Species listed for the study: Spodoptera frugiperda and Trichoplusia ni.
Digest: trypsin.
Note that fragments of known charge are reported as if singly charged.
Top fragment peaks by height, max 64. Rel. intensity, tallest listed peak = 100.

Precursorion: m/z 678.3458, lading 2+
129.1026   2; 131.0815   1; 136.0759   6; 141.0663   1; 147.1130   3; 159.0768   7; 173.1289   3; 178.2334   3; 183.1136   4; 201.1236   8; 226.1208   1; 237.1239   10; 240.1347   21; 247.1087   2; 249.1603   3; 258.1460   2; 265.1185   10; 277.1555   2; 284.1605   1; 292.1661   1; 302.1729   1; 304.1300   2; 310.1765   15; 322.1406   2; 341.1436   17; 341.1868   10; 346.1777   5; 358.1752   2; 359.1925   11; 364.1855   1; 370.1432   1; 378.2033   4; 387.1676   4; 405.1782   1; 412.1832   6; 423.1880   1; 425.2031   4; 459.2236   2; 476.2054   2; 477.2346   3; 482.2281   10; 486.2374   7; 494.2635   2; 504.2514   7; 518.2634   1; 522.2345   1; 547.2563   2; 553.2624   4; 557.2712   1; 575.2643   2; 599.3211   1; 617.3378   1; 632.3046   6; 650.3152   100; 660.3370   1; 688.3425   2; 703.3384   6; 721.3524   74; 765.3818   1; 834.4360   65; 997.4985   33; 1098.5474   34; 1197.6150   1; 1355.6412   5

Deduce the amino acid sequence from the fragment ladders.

Since the precursor at m/z 678.3458 has charge 2+, its neutral mass is 1354.677 Da.

y series, C-terminal residue first, counted from water plus a proton (19.018):
y1 147.1130: +128.0952 = K
y2 310.1765: +163.0635 = Y
y3 425.2031: +115.0266 = tentatively D
y4 482.2281: +57.0250 = G
y5 553.2624: +71.0343 = A
y6 650.3152: +97.0528 = P
y7 721.3524: +71.0372 = A
y8 834.4360: +113.0836 = L/I
y9 997.4985: +163.0625 = Y
y10 1098.5474: +101.0489 = T
y11 1197.6150: +99.0676 = V
From the last y ion to the intact peptide (MH+): 158.07 = a gap that fits A + S, or G + T (order open)

Starting from a proton (1.007), the b series reads from the N-terminus:
b2 159.0768: +158.0695 = a gap that fits A + S, or G + T (order open)
b3 258.1460: +99.0692 = V
b4 359.1925: +101.0465 = T

What the steps support is <158.0695>VTYLAPAG<115.0266>YK; they leave the rest open. Each L may be isoleucine.

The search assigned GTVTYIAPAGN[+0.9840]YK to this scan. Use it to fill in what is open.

The gap of 158.0695 is GT, calculated 158.069.
The gap of 115.0266 is N[+0.9840], calculated 115.027.
Peptide mass: 1354.677 Da (calculated).

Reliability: 99%
Ions assigned:
mz,ion
129.1026,y1-H2O+
131.0815,a2+
136.0759,imm. Y
141.0663,b2-H2O+
147.1130,y1+
159.0768,b2+
173.1289,internal TV-CO
183.1136,internal TV-H2O
201.1236,internal TV
226.1208,internal PAG
237.1239,internal TY-CO
240.1347,b3-H2O+
247.1087,internal TY-H2O
249.1603,internal YI-CO
258.1460,b3+
265.1185,internal TY
277.1555,internal YI
284.1605,internal TVT-H2O
292.1661,y2-H2O+
302.1729,internal TVT
310.1765,y2+
341.1436,internal PAGN[+0.9840]
346.1777,internal VTY-H2O
359.1925,b4+
364.1855,internal VTY
378.2033,internal TYI
425.2031,y3+
482.2281,y4+
553.2624,y5+
650.3152,y6+
721.3524,y7+
834.4360,y8+
997.4985,y9+
1098.5474,y10+
1197.6150,y11+